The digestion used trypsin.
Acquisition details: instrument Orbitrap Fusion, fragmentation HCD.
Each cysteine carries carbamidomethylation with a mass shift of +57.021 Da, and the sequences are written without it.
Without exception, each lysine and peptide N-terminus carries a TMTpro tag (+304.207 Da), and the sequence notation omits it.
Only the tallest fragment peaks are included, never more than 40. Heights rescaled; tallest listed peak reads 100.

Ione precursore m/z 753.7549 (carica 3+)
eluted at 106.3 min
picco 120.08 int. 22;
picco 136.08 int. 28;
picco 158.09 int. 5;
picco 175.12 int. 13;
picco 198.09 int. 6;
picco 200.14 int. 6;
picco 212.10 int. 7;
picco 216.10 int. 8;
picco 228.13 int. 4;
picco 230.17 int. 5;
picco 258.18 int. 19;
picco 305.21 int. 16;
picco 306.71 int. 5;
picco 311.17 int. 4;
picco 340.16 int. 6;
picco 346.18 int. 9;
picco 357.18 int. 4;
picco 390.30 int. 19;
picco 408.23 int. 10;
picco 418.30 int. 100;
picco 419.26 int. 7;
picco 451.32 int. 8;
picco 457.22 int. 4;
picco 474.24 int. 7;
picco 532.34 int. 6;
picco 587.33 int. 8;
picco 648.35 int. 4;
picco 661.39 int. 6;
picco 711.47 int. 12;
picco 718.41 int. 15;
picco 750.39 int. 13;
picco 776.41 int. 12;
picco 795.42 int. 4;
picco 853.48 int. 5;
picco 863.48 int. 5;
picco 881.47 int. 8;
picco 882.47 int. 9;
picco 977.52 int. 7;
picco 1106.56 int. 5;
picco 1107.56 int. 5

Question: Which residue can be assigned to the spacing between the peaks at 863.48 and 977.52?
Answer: Between the peaks lies a gap of 114.04, matching asparagine (N), for which the residue mass is 114.04.

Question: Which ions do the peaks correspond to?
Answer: 175.12 y1, 346.18 y3, 474.24 y4, 587.33 y5, 750.39 y6, 863.48 y7, 977.52 y8, 1106.56 y9, 418.30 b1, 711.47 b4, 158.09 y1-NH3, 457.22 y4-NH3, 390.30 a1, 198.09 NT-H2O internal, 200.14 NL-CO internal, 216.10 NT internal, 228.13 NL internal, 311.17 PVN internal, 357.18 NLE internal, 408.23 PPVN internal, 136.08 imm(Y), 305.21 intact tag, 1107.56 y9 isotope

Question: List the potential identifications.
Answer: IPPVNTNLENLYLQGNR, probability 0.99
Likely also present: NLEGYVGFANLPNQVYR, 3+, precursor 753.40. Ions: 532.34 b2, 661.39 b3, 718.41 b4, 776.41 y6, 881.47 b5